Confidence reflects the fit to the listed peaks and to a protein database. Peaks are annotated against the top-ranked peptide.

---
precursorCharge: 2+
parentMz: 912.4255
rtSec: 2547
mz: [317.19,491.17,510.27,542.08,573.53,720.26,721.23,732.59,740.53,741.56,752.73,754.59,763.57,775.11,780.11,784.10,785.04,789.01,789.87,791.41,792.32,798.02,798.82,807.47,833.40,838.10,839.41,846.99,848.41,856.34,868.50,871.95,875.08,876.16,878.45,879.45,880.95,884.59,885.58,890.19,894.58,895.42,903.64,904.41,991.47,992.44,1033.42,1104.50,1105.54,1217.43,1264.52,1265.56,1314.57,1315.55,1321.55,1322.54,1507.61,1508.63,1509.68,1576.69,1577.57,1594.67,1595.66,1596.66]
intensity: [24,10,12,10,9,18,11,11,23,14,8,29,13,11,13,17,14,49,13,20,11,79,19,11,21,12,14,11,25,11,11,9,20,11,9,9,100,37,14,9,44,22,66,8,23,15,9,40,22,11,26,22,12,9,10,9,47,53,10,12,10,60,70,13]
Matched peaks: y4 at 317.19; b5 at 510.27; y7 at 720.26; y7 13C at 721.23; b8 at 791.41; b8 13C at 792.32; b15 2+ at 798.02; y16 2+ at 807.47; y8 at 833.40; b17 2+ at 875.08; b9 at 878.45; parent-H2O 2+ at 903.64; b10 at 991.47; b10 13C at 992.44; y10 at 1033.42; b11 at 1104.50; b11 13C at 1105.54; b12 at 1264.52; b12 13C at 1265.56; y13 at 1314.57; y13 13C at 1315.55; b13 at 1321.55; b13 13C at 1322.54; b14 at 1507.61; b15-H2O at 1576.69; b15-H2O 13C at 1577.57; b15 at 1594.67
Leading candidate: LPSPDSGHSLLC[+57.0215]GWSPGG 99%
Mods: carbamidomethylation on C12
Formula: C79H118N22O26S
Explained intensity: 45%
Observed mass: 1822.836 Da
Order taken from the database: L1-P2, S3-D5, S6-H8, P16-G17

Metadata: Experimental condition: run type: standard; material: synthetic tryptic peptide pool. Run on Orbitrap Fusion ETD, fragmented with CID. MS2 resolution: low (0.5 m/z tolerance). No biological sample was used; the peptides were synthesised.